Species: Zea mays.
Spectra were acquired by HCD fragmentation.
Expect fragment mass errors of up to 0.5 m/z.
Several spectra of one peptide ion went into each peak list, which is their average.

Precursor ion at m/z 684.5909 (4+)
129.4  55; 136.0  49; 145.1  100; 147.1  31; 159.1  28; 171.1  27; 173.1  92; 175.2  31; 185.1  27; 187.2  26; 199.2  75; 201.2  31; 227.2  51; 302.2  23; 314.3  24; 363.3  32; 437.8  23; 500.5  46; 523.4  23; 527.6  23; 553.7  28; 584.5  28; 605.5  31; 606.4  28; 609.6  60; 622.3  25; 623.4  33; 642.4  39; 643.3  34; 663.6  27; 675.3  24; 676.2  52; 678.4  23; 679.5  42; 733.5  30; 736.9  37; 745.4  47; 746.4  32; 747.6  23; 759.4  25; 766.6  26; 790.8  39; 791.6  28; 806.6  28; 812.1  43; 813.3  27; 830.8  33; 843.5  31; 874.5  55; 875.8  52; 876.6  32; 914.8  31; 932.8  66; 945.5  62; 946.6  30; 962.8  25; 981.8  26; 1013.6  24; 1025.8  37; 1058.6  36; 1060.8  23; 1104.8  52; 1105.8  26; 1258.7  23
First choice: TAEPESASVLGLHNASLLAENMHSTR
ID confidence: 0.99
Formula: C114H187N35O41S | Theoretical neutral mass: 2734.3344 Da | Share of listed intensity explained: 41% | Residues whose order the peaks leave open: T1-A2, P4-E5, S6-A7, S8-V9, G11-L12, H13-A15, S16-L17, N21-M22, S24-T25
Assignments:
m/z 145.1: a2
m/z 173.1: b2
m/z 175.2: y1
m/z 302.2: b3
m/z 363.3: y3
m/z 437.8: y7++
m/z 500.5: y4
m/z 527.6: y14+++
m/z 584.5: y16+++
m/z 622.3: y17+++
m/z 736.9: y21+++
m/z 745.4: y6
m/z 790.8: y14++
m/z 812.1: y23+++
m/z 874.5: y7
m/z 932.8: y17++
m/z 945.5: y8
m/z 946.6: y8 isotope
m/z 1025.8: y19++
m/z 1058.6: y9
m/z 1104.8: y21++
m/z 1258.7: y11